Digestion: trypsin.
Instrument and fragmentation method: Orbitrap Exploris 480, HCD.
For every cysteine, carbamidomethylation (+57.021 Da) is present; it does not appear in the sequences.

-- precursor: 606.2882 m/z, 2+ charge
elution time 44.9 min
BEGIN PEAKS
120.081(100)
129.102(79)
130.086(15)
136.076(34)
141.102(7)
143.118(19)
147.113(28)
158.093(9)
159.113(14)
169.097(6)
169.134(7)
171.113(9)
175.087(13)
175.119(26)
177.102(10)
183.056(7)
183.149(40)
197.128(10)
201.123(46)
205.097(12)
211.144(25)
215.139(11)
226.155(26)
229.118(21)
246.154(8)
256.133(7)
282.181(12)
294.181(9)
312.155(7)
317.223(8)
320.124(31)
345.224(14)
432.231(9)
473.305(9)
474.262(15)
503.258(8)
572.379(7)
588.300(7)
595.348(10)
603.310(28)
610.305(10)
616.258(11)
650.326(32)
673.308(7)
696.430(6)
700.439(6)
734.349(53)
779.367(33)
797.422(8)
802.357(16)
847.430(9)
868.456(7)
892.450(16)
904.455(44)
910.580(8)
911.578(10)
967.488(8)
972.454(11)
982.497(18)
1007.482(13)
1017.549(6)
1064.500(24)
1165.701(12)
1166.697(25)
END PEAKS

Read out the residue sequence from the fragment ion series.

A neutral mass of 1210.562 Da follows from the precursor at m/z 606.2882 with charge 2+.

y ions: C-terminus first, starting mass water plus a proton (19.018):
y1 175.119: +156.101 = R
y2 246.154: +71.035 = A
y4 503.258: +257.104 = a gap that fits A + W, or E + Q (order open)
y5 650.326: +147.068 = F
y6 779.367: +129.041 = E
y7 892.450: +113.083 = L/I
y8 1007.482: +115.032 = D
y9 1064.500: +57.018 = G
Last y -> MH+ (whole peptide): 147.07 = F

b series, reading in from the N-terminus, initial value a proton (1.007):
b2 205.097: +204.090 = a gap that fits F + G (order open)
b3 320.124: +115.027 = D

Result: FGDLEF[257.104 Da]AR, incomplete where a mass is shown. Read L as L or I.

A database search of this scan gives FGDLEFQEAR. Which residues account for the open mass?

Gap 257.104 -> QE (257.101)
Total: 1210.562 Da calculated, 1210.562 Da from the precursor.

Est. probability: 99%
Peak identities: 175.119 is y1, 246.154 is y2, 503.258 is y4, 650.326 is y5, 779.367 is y6, 892.450 is y7, 1007.482 is y8, 1064.500 is y9, 205.097 is b2, 320.124 is b3, 158.093 is y1-NH3, 177.102 is a2, 120.081 is immonium F